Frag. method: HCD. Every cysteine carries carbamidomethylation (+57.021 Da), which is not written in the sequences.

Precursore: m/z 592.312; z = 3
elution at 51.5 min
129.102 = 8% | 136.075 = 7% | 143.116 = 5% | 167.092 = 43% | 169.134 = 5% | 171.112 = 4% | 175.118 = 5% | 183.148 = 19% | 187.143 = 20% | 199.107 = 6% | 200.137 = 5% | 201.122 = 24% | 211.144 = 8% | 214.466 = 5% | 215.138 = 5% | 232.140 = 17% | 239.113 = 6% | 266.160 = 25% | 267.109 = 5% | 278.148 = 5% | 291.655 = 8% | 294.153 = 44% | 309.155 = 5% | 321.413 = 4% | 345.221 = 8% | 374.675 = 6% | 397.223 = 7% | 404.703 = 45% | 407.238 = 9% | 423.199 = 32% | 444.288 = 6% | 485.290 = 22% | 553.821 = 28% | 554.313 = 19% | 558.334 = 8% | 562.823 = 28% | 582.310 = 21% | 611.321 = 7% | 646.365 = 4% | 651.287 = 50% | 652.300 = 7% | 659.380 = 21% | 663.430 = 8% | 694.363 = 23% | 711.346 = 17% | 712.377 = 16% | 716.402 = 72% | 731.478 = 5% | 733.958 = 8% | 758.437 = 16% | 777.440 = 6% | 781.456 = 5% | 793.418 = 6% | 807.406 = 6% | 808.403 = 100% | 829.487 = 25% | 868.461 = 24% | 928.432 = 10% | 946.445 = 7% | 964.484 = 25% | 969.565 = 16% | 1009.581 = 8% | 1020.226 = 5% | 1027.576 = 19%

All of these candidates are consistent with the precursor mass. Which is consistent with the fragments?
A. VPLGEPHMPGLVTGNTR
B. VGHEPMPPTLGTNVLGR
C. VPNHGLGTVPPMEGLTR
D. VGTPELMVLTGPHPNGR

Result: B, VGHEPMPPTLGTNVLGR.

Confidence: 99%
Peak annotations: 716.40 [y7] | 651.29 [b6] | 294.15 [b3] | 423.20 [b4] | 553.82 [y11-H2O^2+] | 562.82 [y11^2+] | 266.16 [a3] | 829.49 [y8] | 659.38 [y6] | 187.14 [internal-TL-CO] | 1027.58 [y10] | 554.31 [y11-NH3^2+] | 232.14 [y2] | 928.43 [b9-H2O] | 558.33 [y5] | 129.10 [a2] | 345.22 [y3] | 1009.58 [y10-H2O] | 946.45 [b9] | 239.11 [internal-HE-CO] | 199.11 [internal-PT] | 444.29 [y4] | 374.68 [b7^2+] | 143.12 [internal-LG-CO] | 215.14 [internal-TL] | 175.12 [y1] | 267.11 [internal-HE] | 171.11 [internal-LG]